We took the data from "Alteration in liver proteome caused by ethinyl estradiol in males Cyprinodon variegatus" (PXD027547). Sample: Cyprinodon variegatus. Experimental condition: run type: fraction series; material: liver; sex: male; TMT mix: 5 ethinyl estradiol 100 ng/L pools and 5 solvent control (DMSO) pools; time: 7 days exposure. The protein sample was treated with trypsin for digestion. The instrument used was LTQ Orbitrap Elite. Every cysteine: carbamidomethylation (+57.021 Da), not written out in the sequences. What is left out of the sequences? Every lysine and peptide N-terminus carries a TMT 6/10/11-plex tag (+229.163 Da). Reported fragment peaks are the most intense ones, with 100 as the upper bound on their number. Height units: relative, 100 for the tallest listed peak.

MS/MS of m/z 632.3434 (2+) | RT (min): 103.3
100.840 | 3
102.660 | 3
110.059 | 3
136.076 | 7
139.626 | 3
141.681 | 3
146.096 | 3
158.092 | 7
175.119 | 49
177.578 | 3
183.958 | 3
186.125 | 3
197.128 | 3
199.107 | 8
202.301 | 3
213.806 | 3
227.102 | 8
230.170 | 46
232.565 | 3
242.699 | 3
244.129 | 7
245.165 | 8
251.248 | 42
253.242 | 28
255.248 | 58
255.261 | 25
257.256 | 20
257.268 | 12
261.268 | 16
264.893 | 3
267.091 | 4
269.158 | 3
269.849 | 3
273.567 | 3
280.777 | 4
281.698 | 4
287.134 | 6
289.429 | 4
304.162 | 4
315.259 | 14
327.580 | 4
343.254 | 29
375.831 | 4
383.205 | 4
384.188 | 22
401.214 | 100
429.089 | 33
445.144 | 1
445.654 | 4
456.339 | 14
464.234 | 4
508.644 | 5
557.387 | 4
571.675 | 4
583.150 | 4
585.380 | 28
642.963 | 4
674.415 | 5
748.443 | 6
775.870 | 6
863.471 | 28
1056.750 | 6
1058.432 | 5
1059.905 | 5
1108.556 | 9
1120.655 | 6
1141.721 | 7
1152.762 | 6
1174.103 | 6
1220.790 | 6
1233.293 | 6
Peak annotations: {"136.08": "imm(Y)", "158.09": "y1-NH3", "175.12": "y1", "230.17": "tag ion", "287.13": "y2-NH3", "304.16": "y2", "315.26": "a1", "343.25": "b1", "383.21": "y3-H2O", "384.19": "y3-NH3", "401.21": "y3", "456.34": "b2", "557.39": "a3", "585.38": "b3", "748.44": "b4", "863.47": "b5"}
Top hit: LIEYDPER, probability 0.99
Mods: only the fixed ones | Molecular formula: C54[13C]4H91N12[15N]O18 | Theoretical neutral mass: 1262.6710 Da | Precursor error: +1.0 ppm | Share of listed intensity explained: 45% | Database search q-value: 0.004 | Protein's organism: Cyprinodon variegatus | Precursor neutral mass: 1262.672 Da | Residues the ladder does not order: none